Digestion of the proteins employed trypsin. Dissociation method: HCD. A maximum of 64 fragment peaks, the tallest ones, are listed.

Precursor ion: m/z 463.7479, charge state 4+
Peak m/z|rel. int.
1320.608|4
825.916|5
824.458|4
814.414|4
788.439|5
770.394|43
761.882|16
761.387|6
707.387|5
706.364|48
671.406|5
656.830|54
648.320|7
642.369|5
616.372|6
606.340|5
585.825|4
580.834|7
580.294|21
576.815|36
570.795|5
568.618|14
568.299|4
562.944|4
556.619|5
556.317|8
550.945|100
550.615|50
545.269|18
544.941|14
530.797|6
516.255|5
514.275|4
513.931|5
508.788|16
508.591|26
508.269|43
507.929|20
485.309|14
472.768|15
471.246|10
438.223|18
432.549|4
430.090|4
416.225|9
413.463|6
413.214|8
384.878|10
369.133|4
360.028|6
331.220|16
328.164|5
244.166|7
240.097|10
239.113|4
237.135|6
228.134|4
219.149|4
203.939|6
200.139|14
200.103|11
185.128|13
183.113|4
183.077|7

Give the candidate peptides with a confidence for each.
  LAQQVC[+57.0215]HAIANISDRR (high, 99%)

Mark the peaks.
* 185.128 = b2
* 200.103 = int(AQ)
* 200.139 = int(QV-CO)
* 228.134 = int(QV)
* 328.164 = int(AQQ)
* 331.220 = y2
* 369.133 = int(C[+57.0215]HA)
* 384.878 = y10+++
* 416.225 = y7++
* 438.223 = y11+++
* 471.246 = y12+++
* 472.768 = y8++
* 513.931 = y13+++
* 516.255 = y4-NH3
* 556.619 = y14+++
* 568.299 = y10-NH3++
* 576.815 = y10++
* 580.294 = y15+++
* 648.320 = y11-NH3++
* 656.830 = y11++
* 706.364 = y12++
* 761.882 = y13-NH3++
* 770.394 = y13++
* 814.414 = y7-NH3
* 825.916 = y14-NH3++

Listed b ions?
b2.